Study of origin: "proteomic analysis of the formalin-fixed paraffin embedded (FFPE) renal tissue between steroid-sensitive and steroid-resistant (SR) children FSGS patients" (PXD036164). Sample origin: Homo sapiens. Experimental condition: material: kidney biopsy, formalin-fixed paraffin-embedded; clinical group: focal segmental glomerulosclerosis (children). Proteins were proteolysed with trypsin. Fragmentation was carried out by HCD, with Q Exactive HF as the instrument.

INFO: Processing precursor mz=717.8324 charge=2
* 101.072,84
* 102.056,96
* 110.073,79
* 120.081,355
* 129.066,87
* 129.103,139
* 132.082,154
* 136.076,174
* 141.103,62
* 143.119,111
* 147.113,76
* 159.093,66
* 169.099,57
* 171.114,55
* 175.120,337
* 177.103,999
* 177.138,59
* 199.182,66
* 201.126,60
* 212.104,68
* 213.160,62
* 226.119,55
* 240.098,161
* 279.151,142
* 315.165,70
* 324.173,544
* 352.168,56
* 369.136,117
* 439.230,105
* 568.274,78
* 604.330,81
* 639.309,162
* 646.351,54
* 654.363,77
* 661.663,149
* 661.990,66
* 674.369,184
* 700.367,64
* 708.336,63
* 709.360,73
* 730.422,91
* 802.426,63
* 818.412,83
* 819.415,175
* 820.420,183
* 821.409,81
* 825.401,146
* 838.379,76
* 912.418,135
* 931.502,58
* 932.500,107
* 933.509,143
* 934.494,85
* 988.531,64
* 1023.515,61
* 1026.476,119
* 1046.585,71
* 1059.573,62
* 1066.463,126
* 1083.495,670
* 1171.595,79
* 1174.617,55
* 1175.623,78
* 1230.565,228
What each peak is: y1 +R (175.120), y3 +TY (439.230), y4 +E (568.274), y5 +A (639.309), y6 +W (825.401), y7 +S (912.418), y8 +N (1026.476), y9 +G (1083.495), y10 +F (1230.565), b2 +[Carbamidomethyl]-FF (352.168), y9-NH3 (1066.463), a1 (177.103), a2 (324.173), immonium E (102.056), immonium F (120.081), immonium Y (136.076), immonium W (159.093)
Top hit: [Carbamidomethyl]-FFGNSWAETYR
ID confidence: 80%
Measured neutral mass: 1433.650 Da